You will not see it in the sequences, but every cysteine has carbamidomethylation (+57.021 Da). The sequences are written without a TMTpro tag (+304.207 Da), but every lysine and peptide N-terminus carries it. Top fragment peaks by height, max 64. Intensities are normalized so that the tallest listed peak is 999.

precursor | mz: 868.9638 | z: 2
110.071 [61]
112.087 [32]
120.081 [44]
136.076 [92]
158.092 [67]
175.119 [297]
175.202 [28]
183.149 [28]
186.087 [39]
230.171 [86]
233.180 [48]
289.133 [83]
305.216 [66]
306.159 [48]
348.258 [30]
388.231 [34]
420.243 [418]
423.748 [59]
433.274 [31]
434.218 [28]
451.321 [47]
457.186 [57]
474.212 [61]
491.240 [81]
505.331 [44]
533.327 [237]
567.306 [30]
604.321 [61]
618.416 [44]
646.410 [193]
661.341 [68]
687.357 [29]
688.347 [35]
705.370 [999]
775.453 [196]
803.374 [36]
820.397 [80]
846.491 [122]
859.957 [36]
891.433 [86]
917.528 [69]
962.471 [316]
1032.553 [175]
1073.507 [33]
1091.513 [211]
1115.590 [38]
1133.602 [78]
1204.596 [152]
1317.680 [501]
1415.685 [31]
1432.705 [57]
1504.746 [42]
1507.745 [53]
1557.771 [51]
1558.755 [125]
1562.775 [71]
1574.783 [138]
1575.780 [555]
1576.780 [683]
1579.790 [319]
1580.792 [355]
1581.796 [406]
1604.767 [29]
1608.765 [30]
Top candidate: DLIEAADTIGQMR
Match probability: 99%
Modified residues: only the fixed ones; Molecular formula: C67[13C]7H126N18[15N]2O25S; Calculated monoisotopic mass: 1735.9099 Da; Precursor error: +1.8 ppm; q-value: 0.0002; Source protein: Conserved oligomeric Golgi complex subunit 1 (COG1, Q8WTW3); Protein positions: 58-70; Neutral mass: 1735.913 Da; Residues whose order the peaks leave open: none
Ion assignments:
110.071 [61] "?"
112.087 [32] "Imm-R-NH3"
120.081 [44] "?"
136.076 [92] "?"
158.092 [67] "y1-NH3"
175.119 [297] "y1"
175.202 [28] "?"
183.149 [28] "?"
186.087 [39] "internal GQ"
230.171 [86] "?"
233.180 [48] "?"
289.133 [83] "y2-NH3"
305.216 [66] "tag ion"
306.159 [48] "y2"
348.258 [30] "?"
388.231 [34] "?"
420.243 [418] "b1"
423.748 [59] "?"
433.274 [31] "?"
434.218 [28] "y3"
451.321 [47] "?"
457.186 [57] "?"
474.212 [61] "y4-NH3"
491.240 [81] "y4"
505.331 [44] "a2"
533.327 [237] "b2"
567.306 [30] "?"
604.321 [61] "y5"
618.416 [44] "a3"
646.410 [193] "b3"
661.341 [68] "?"
687.357 [29] "y6-H2O"
688.347 [35] "y6-NH3"
705.370 [999] "y6"
775.453 [196] "b4"
803.374 [36] "y7-NH3"
820.397 [80] "y7"
846.491 [122] "b5"
859.957 [36] "parent-H2O(2+)"
891.433 [86] "y8"
917.528 [69] "b6"
962.471 [316] "y9"
1032.553 [175] "b7"
1073.507 [33] "y10-H2O"
1091.513 [211] "y10"
1115.590 [38] "b8-H2O"
1133.602 [78] "b8"
1204.596 [152] "y11"
1317.680 [501] "y12"
1415.685 [31] "?"
1432.705 [57] "?"
1504.746 [42] "?"
1507.745 [53] "?"
1557.771 [51] "?"
1558.755 [125] "?"
1562.775 [71] "?"
1574.783 [138] "?"
1575.780 [555] "?"
1576.780 [683] "?"
1579.790 [319] "?"
1580.792 [355] "?"
1581.796 [406] "?"
1604.767 [29] "?"
1608.765 [30] "?"

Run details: Species: Homo sapiens. Sample conditions: material: cells. Proteins were cut into peptides with trypsin. Fragmentation method: HCD.